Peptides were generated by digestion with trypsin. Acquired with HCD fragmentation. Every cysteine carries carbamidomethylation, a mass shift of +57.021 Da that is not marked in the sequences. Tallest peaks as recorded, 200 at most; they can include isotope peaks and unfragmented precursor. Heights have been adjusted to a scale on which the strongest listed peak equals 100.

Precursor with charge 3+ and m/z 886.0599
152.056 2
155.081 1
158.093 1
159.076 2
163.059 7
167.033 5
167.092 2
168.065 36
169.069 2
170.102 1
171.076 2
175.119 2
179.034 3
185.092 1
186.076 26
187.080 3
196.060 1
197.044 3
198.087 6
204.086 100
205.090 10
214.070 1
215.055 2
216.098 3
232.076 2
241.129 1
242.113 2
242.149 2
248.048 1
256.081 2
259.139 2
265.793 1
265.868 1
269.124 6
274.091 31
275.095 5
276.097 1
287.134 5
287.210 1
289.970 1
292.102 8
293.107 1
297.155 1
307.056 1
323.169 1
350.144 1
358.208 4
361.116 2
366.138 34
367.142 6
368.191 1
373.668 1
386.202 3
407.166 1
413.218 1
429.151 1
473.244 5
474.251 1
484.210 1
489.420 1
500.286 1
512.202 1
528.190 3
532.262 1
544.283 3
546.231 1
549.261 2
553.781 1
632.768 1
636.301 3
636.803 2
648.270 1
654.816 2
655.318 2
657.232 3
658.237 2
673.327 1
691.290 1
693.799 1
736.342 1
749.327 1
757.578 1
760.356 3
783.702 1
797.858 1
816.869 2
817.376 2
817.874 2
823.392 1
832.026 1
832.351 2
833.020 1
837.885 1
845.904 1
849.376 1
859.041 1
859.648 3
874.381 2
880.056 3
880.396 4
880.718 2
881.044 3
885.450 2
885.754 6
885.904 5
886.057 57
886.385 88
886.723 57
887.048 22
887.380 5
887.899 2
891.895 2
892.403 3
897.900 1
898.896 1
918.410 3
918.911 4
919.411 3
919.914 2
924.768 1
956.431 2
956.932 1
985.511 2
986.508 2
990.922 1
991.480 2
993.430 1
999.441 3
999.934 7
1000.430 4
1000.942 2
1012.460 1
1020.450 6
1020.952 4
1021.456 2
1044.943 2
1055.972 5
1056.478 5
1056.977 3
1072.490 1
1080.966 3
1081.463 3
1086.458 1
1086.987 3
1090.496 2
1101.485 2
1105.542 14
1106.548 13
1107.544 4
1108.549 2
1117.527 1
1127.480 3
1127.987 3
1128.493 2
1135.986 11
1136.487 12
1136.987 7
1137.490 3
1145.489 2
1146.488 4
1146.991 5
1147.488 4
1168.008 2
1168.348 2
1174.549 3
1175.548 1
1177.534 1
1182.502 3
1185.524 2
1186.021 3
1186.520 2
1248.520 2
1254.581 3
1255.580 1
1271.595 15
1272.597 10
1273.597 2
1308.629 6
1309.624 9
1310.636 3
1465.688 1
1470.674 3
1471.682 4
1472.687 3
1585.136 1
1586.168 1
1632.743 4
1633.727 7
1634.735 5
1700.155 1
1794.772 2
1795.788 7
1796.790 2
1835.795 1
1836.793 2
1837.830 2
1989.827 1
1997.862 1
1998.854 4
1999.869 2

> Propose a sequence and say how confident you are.
  AGSAVCAEQSTEGHPGSGNVSEAPGSGR: 99%

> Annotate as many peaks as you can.
y1-NH3 at 158.093 | y1 at 175.119 | b3-H2O at 198.087 | b3 at 216.098 | a4 at 259.139 | b4-H2O at 269.124 | b4 at 287.134 | a5 at 358.208 | b5-H2O at 368.191 | b5 at 386.202 | y5 at 473.244 | y5 iso1 at 474.251 | y6 at 544.283 | b6 at 546.231 | y14²⁺ at 636.301 | y14²⁺ iso1 at 636.803 | y7 at 673.327 | y8 at 760.356 | y17²⁺ at 797.858 | b9 at 874.381 | prec-H2O³⁺ at 880.056 | prec-H2O³⁺ iso1 at 880.396 | prec³⁺ at 886.057 | prec³⁺ iso1 at 886.385 | prec³⁺ iso2 at 886.723 | y19²⁺ at 891.895 | y19²⁺ iso1 at 892.403 | y10-NH3 at 956.431 | y21²⁺ at 1020.450 | y21²⁺ iso1 at 1020.952 | y21²⁺ iso2 at 1021.456 | y22²⁺ at 1055.972 | y22²⁺ iso1 at 1056.478 | y22²⁺ iso2 at 1056.977 | y12 at 1117.527 | y23-NH3²⁺ at 1127.480 | y23-NH3²⁺ iso1 at 1127.987 | y23-NH3²⁺ iso2 at 1128.493 | y23²⁺ at 1135.986 | y23²⁺ iso1 at 1136.487 | y23²⁺ iso2 at 1136.987 | y23²⁺ iso3 at 1137.490 | y13 at 1174.549 | y13 iso1 at 1175.548 | y24²⁺ at 1185.524 | y24²⁺ iso1 at 1186.021 | y24²⁺ iso2 at 1186.520 | b13 at 1248.520 | y14-NH3 at 1254.581 | y14-NH3 iso1 at 1255.580 | y14 at 1271.595 | y14 iso1 at 1272.597 | y14 iso2 at 1273.597 | y16 at 1465.688

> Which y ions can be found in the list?
y1, y5, y6, y7, y8, y12, y13, y14, y16, y17, y19, y21, y22, y23 and y24.

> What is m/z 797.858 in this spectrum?
m/z 797.858 is y17²⁺: the last 17 residues (EGHPGSGNVSEAPGSGR), charge 2+.